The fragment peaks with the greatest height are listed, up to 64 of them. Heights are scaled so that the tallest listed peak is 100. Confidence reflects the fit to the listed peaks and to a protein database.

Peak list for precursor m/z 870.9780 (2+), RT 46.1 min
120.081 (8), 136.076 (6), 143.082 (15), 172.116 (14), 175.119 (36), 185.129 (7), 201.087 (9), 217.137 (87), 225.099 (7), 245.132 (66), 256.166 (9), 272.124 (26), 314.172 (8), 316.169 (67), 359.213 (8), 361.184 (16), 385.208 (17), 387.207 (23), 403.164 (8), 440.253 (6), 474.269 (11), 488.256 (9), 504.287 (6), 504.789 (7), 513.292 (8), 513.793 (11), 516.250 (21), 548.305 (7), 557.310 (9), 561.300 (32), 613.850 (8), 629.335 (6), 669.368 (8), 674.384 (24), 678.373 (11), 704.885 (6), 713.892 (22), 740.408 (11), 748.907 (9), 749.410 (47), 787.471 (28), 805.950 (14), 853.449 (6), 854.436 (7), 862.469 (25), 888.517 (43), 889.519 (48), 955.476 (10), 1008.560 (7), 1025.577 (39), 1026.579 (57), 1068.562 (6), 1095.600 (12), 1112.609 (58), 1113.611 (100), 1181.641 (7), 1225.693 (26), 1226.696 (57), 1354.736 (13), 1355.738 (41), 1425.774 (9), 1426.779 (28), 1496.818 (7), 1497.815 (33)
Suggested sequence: MLAAELSHTLLSLGER
Estimated confidence: 0.99
Chemical formula: C75H129N21O24S; Theoretical neutral mass: 1739.9240 Da; Mass error: +10.0 ppm; Explained intensity: 58%; Cleavages seen: 13 of 15; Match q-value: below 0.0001; Measured neutral mass: 1739.941 Da
Identified fragments: 217.14 a2, 316.17 b3, 245.13 b2, 1112.61 y10, 889.52 y8 isotope, 888.52 y8, 1025.58 y9, 175.12 y1, 561.30 y5, 787.47 y7, 272.12 internal AAE, 1225.69 y11, 674.38 y6, 387.21 b4, 516.25 b5, 385.21 internal LAAE, 361.18 y3, 143.08 internal AA, 1354.74 y12, 474.27 y4, 748.91 y14 2+, 1425.77 y13, 488.26 a5, 201.09 internal AE, 256.17 internal LAA, 513.29 y9 2+, 359.21 a4, 314.17 internal AEL, 1496.82 y14, 225.10 internal SH, 185.13 internal LA, 504.79 y9-H2O 2+ isotope, 504.29 y9-H2O 2+, 629.34 b6

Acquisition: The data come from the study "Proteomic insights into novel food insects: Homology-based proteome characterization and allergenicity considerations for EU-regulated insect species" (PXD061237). Recorded for this sample: material: dried whole insect powder. The peptides come from proteins digested with trypsin. Instrument for these spectra: Q Exactive HF.